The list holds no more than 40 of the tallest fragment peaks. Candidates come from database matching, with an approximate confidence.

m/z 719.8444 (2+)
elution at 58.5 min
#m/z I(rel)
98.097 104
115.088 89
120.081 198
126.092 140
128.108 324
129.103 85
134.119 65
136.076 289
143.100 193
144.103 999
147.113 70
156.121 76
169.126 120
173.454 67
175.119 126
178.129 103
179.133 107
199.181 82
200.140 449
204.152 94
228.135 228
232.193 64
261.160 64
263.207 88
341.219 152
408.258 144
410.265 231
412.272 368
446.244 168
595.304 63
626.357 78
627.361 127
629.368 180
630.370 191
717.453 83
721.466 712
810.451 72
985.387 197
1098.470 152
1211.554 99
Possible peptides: {"NILIC[+57.0215]DDAAFMR": "probable, 90%"}
Modifications: carbamidomethylation on C5; Chemical formula: C61H99N17O19S2; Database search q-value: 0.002; Measured neutral mass: 1437.674 Da; Stretches of unproven order: N1-I2, C5-D7, A8-M11
Assignments:
200.14: a2
228.14: b2
120.08: imm(F)
985.39: y8
341.22: b3
1098.47: y9
175.12: y1
1211.55: y10
595.30: y5

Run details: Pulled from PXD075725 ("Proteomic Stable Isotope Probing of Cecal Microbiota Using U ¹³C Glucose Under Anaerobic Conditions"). Sample details: organism: mouse cecal microbiota; treatment: 100% U-13C glucose labelling; medium: deoxygenated M9 medium with 0.3 g/L sodium thioglycolate; setting: anaerobic incubation. The peptides result from digestion with trypsin. How were the spectra acquired? On Orbitrap Fusion Lumos, using HCD.